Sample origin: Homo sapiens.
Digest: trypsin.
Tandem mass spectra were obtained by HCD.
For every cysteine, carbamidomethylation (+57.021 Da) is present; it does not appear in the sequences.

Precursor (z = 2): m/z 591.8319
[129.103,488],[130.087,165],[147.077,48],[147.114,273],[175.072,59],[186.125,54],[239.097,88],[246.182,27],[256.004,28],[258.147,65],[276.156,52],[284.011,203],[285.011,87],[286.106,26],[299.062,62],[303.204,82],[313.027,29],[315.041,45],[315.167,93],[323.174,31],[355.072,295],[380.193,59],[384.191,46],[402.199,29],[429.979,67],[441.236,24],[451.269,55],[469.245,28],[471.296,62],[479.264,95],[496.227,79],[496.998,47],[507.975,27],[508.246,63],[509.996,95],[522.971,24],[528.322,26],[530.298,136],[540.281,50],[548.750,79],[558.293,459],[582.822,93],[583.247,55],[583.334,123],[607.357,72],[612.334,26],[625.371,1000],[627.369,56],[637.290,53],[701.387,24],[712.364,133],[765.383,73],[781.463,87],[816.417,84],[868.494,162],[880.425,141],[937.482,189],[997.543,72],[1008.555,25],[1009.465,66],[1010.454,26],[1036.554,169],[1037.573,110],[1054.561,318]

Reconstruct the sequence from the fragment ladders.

The neutral mass is 1181.649 Da for the 2+ precursor at m/z 591.8319.

y ladder as read from the C-terminus, with water plus a proton (19.018) as the base:
y1 147.114: +128.096 = K
y2 246.182: +99.068 = V
y3 303.204: +57.022 = G
y5 471.296: +168.092 = a gap, perhaps A + P
y6 528.322: +57.026 = G
y7 625.371: +97.049 = P
y ion 781.463: +156.092 = a gap, perhaps R, or G + V
y ion 868.494: +87.031 = S
y ion 997.543: +129.049 = E
y ion 1054.561: +57.018 = G
From the end of the y ladder to the whole peptide (MH+): 128.10 = K

b series read N-terminus first; origin at a proton (1.007):
b2 186.125: +185.118 = a gap, perhaps G + K
b3 315.167: +129.042 = E
b4 402.199: +87.032 = S
b ion 558.293: +156.094 = a gap, perhaps R, or G + V
b ion 712.364: +154.071 = a gap, perhaps G + P
b ion 937.482: +225.118 = a gap, perhaps P + Q
b ion 1036.554: +99.072 = V
From the last b ion to the whole peptide (MH+, less water): 128.09 = K

Partial sequence: KGES[gap 156.094]PG[gap 168.092]GVK.

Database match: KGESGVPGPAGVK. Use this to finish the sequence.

The gap of 156.094 is GV, calculated 156.090.
The gap of 168.092 is PA, calculated 168.090.
Its calculated mass is 1181.640 Da, and the precursor gives 1181.649.

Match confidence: 0.99
Annotated peaks: [(129.103, "y1-H2O"), (130.087, "y1-NH3"), (147.114, "y1"), (186.125, "b2"), (246.182, "y2"), (303.204, "y3"), (315.167, "b3"), (323.174, "int. PGPA"), (380.193, "int. PGPAG"), (384.191, "b4-H2O"), (402.199, "b4"), (469.245, "b11²⁺"), (471.296, "y5"), (479.264, "int. PGPAGV"), (528.322, "y6"), (530.298, "a6"), (540.281, "b6-H2O"), (558.293, "b6"), (582.822, "precursor-H2O²⁺"), (625.371, "y7"), (712.364, "b8"), (781.463, "y9"), (868.494, "y10"), (937.482, "b11"), (997.543, "y11"), (1008.555, "a12"), (1036.554, "b12"), (1054.561, "y12")]